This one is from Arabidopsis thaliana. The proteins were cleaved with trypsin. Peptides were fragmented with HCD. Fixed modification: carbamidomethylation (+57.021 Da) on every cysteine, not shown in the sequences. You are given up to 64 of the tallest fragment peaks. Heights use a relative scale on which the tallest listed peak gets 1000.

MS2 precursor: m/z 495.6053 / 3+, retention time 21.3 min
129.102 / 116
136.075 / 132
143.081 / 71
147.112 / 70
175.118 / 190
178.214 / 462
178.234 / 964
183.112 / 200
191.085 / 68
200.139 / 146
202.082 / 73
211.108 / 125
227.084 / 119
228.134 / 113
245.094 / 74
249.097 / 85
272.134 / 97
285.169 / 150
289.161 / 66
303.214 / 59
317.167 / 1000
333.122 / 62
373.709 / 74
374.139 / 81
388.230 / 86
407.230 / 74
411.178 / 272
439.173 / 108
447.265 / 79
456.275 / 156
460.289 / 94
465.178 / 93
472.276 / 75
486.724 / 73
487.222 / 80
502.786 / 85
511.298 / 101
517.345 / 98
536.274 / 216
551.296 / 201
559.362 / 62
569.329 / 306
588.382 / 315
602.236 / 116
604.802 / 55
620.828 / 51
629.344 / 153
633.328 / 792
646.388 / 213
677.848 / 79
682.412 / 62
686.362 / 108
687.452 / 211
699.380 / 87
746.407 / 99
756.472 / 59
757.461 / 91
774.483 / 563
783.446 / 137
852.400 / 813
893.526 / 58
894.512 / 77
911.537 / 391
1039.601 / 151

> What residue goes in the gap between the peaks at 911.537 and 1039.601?
Difference 128.064, in line with glutamine (Q) (residue mass 128.059).

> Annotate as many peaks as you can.
129.102 y1-H2O | 147.112 y1 | 200.139 a2 | 211.108 b2-NH3 | 228.134 b2 | 303.214 y2 | 333.122 internal-NSM | 447.265 y8-H2O^2+ | 456.275 y8^2+ | 511.298 y9-H2O^2+ | 517.345 y4 | 588.382 y5 | 620.828 y11-NH3^2+ | 629.344 y11^2+ | 677.848 y12-NH3^2+ | 686.362 y12^2+ | 687.452 y6 | 756.472 y7-H2O | 757.461 y7-NH3 | 774.483 y7 | 893.526 y8-H2O | 894.512 y8-NH3 | 911.537 y8 | 1039.601 y9

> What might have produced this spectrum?
#1 LNSMQHSVATLRK: 0.99

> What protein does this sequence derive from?
Nucleolar protein 16 (At1g02870, A0A654E7I8), residues 164 to 176 (shared; other genes: 3).

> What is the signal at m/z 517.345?
The peak at m/z 517.345 comes from y4, that is, the last 4 residues (TLRK), charge 1+.

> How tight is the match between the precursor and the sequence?
Calculated m/z: 495.6049; error: +0.8 ppm.